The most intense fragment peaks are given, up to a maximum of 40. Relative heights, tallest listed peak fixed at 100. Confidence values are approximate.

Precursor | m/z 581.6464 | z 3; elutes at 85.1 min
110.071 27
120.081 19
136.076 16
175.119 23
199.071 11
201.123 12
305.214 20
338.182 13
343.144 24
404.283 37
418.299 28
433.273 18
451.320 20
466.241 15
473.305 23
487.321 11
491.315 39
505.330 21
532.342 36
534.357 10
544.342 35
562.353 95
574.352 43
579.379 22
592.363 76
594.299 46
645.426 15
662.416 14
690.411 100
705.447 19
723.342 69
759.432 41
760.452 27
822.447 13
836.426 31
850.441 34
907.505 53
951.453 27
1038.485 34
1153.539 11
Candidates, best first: {"(tmtpro)-LSSLSDLEQQYR": "99%"}
Modified residues: a TMTpro tag on the N-terminus | Chemical formula: C69[13C]7H124N18[15N]2O26 | Error: +0.1 ppm | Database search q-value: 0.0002 | Protein match: Receptor tyrosine-protein kinase erbB-4 (Erbb4, Q62956) | Protein's organism: Rattus norvegicus | Precursor neutral mass: 1741.917 Da
Explained peaks:
592.363,b3
723.342,y5
907.505,b6
594.299,y4
574.352,b3-H2O
1038.485,y8
836.426,y6
418.299,b1
951.453,y7
175.119,y1
505.330,b2
305.214,whole tag
705.447,b4
136.076,immonium Y
466.241,y3
338.182,y2
201.123,int(SL)
487.321,b2-H2O

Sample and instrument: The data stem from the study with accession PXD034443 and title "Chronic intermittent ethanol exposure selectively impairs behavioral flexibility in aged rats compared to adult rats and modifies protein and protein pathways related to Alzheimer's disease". Sample from Rattus norvegicus. Sample details: material: hippocampus; time: young adult (8 weeks old at start); tmt mix: ethanol gavage and water gavage rats; fraction: 1. The digestion used trypsin. Recorded on Q Exactive HF.